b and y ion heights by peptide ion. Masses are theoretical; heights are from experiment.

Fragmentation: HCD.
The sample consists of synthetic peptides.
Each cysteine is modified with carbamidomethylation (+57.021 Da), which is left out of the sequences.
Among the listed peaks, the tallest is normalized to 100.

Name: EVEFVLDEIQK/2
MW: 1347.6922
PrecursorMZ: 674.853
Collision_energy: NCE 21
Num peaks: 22
147.113 14 y1
229.118 24 b2
275.171 8 y2
358.161 20 b3
388.255 5 y3
422.742 2 y7^2
496.277 6 y8^2
505.229 17 b4
517.298 9 y4
560.798 11 y9^2
604.298 19 b5
610.332 2 y10^2
632.325 42 y5
717.382 7 b6
745.409 100 y6
832.409 2 b7
844.477 51 y7
961.451 4 b8
991.546 37 y8
1074.535 4 b9
1120.589 35 y9
1202.594 3 b10

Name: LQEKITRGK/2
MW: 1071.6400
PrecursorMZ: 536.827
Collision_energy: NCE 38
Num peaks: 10
147.113 36 y1
204.134 8 y2
242.150 37 b2
360.235 5 y3
461.283 33 y4
480.285 6 y8^2
574.367 66 y5
702.462 51 y6
831.505 100 y7
959.563 10 y8

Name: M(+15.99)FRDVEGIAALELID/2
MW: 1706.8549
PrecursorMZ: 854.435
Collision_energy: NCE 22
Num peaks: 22
247.129 7 y2
360.213 5 y3
482.731 1 b8^2
489.255 5 y4
518.250 7 b9^2
553.769 24 b10^2
602.340 2 y5
610.311 27 b11^2
665.308 2 b5
673.377 1 y6
674.832 100 b12^2
731.374 55 b13^2
744.414 4 y7
787.916 19 b14^2
794.350 3 b6
851.372 1 b7
964.456 11 b8
1035.493 7 b9
1106.530 10 b10
1219.614 8 b11
1348.657 10 b12
1461.741 4 b13

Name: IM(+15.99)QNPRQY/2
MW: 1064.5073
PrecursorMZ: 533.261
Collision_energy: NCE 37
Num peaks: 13
182.081 6 y1
261.127 14 b2
310.140 3 y2
378.695 1 b6^2
389.185 4 b3
466.241 5 y3
476.719 2 y7^2
503.228 2 b4
563.294 71 y4
677.337 43 y5
756.382 2 b6
805.395 100 y6
952.431 18 y7

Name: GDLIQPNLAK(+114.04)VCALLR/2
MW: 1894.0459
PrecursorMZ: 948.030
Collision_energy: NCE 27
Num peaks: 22
175.119 3 y1
286.140 34 b3
288.203 3 y2
399.224 23 b4
472.324 3 y4
522.803 1 y8^2
527.282 11 b5
632.355 8 y5
684.893 46 y11^2
731.423 11 y6
748.922 8 y12^2
805.464 4 y13^2
851.462 2 b8
862.006 2 y14^2
922.499 2 b9
973.561 10 y7
1044.598 14 y8
1157.682 4 y9
1164.637 2 b10
1271.725 5 y10
1368.778 100 y11
1496.837 18 y12

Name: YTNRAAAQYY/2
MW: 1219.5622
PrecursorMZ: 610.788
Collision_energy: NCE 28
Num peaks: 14
182.081 23 y1
265.118 3 b2
345.145 35 y2
374.690 3 b7^2
438.720 12 b8^2
473.203 2 y3
520.251 5 b9^2
535.262 3 b4
606.299 4 b5
677.337 15 b6
748.374 22 b7
876.432 100 b8
956.458 6 y8
1039.496 23 b9

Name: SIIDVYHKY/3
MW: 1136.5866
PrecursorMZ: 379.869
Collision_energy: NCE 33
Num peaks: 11
182.081 23 y1
201.123 74 b2
305.653 6 y4^2
310.176 78 y2
355.187 8 y5^2
412.701 11 y6^2
447.235 100 y3
469.243 11 y7^2
610.298 52 y4
709.367 33 y5
824.394 88 y6

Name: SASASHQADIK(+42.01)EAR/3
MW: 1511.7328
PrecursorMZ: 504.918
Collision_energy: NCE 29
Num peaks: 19
159.076 29 b2
175.119 3 y1
246.108 3 b3
246.156 10 y2
273.156 3 y4^2
329.698 3 y5^2
375.199 13 y3
545.304 19 y4
555.289 22 y9^2
598.805 16 y10^2
634.323 12 y11^2
658.388 11 y5
669.818 3 b13^2
677.839 100 y12^2
713.358 10 y13^2
773.415 12 y6
844.452 23 y7
855.359 6 b9
972.511 20 y8

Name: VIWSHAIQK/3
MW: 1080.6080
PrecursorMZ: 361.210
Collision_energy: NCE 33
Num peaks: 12
147.113 83 y1
213.160 22 b2
275.171 39 y2
298.679 51 y5^2
342.195 29 y6^2
388.255 49 y3
435.235 17 y7^2
459.293 83 y4
468.259 7 b8^2
596.352 51 y5
683.383 100 y6
869.463 20 y7

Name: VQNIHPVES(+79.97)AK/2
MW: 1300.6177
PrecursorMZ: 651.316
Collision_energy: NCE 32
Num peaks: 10
147.113 35 y1
218.150 21 y2
228.134 92 b2
342.177 100 b3
455.261 28 b4
592.320 68 b5
710.312 46 y6
788.441 14 b7
847.371 21 y7
1074.498 15 y9